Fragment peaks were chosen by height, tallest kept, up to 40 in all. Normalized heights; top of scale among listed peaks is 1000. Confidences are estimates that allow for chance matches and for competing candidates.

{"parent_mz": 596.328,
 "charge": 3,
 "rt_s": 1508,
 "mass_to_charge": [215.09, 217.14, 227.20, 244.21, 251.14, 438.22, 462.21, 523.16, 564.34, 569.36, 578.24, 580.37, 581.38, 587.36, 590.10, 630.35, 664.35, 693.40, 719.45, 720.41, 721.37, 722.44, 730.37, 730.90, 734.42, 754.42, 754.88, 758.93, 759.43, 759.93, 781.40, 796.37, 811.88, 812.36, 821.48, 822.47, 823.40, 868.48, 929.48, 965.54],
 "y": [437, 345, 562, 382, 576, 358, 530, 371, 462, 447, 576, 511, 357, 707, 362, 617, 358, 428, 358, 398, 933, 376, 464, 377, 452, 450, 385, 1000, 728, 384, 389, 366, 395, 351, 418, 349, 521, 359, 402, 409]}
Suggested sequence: AAQGPQRLPFPTGYKR, 0.90
Mods: none; Chemical formula: C81H127N25O21; Calculated mass: 1785.9638 Da; Explained intensity: 24%; Cleavages seen: 7 of 15; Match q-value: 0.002; Residues whose order the peaks leave open: P5-L8, P11-T12, G13-R16
Ions assigned:
m/z 758.93: y13++
m/z 721.37: y6
m/z 823.40: y14++
m/z 730.37: y12++
m/z 965.54: y8
m/z 722.44: y6 M+1
m/z 523.16: y4
m/z 868.48: y7

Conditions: Species of origin: Homo sapiens. Sample conditions: strain: HEK293A; material: cells; genotype: co-transfected NTD-RRP1B and CTD-PP1g split TurboID; treatment: biotin labeling; time: 4 h biotin labeling; extract: streptavidin affinity purification, on-bead digestion. Enzyme: trypsin. MS instrument: LTQ Orbitrap | fragmentation: HCD. Fragment masses are of low resolution, good to about 0.5 m/z.